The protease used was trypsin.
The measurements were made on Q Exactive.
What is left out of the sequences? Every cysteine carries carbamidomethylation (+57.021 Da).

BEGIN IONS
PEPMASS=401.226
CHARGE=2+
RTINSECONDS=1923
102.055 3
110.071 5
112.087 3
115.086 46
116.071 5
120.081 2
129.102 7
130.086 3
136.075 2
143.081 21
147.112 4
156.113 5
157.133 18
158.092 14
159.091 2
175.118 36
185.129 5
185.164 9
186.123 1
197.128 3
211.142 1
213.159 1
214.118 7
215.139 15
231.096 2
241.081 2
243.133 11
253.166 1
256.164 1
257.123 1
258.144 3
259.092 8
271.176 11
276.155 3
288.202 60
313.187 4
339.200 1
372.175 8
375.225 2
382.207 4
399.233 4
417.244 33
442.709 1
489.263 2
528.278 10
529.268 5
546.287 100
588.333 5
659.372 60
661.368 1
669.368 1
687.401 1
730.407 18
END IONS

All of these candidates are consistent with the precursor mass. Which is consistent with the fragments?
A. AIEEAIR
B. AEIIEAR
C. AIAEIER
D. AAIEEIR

D fits best.

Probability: 0.99
Ion assignments: 546.287 y4, 659.372 y5, 288.202 y2, 115.086 a2, 175.118 y1, 417.244 y3, 143.081 b2, 730.407 y6, 157.133 internal AI-CO, 215.139 internal IE-CO, 158.092 y1-NH3, 243.133 internal IE, 271.176 y2-NH3, 528.278 y4-H2O, 259.092 internal EE, 372.175 internal IEE, 185.129 internal AI, 399.233 y3-H2O, 102.055 Imm-E, 112.087 Imm-R-NH3, 231.096 internal EE-CO, 241.081 internal EE-H2O, 256.164 b3
Likely also present: IVVNVEK (2+), giving 147.112 y1, 213.159 b2, 276.155 y2, 375.225 y3, 489.263 y4, 588.333 y5, 687.401 y6